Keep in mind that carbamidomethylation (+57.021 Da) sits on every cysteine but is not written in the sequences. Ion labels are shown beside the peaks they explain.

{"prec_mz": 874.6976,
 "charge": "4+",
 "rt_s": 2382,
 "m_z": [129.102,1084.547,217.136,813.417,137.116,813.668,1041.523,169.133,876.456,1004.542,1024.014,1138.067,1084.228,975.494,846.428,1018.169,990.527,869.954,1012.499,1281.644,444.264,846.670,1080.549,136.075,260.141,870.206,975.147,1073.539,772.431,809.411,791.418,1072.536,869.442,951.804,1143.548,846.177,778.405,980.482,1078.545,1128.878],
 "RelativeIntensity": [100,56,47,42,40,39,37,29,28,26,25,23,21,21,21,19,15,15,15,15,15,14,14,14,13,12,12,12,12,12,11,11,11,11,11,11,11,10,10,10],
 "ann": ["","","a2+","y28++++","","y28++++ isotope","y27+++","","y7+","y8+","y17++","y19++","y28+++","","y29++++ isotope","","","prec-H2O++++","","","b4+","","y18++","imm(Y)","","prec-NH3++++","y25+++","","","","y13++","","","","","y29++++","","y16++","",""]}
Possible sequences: {"IMKAQAYQTGKDISTNYYASQKKTFEINPR via the M+1 peak": "strong"}
Theoretical neutral mass: 3493.7664 Da
Matched intensity: 49%
Cleavages seen: 12 of 29
Protein: Endoplasmin (HSP90B1, P14625)
Order taken from the database: A6-K11, T15-Y17, Y18-K22, T24-R30

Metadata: The sample was prepared from Homo sapiens. Protease used: trypsin. Fragmentation was carried out by HCD.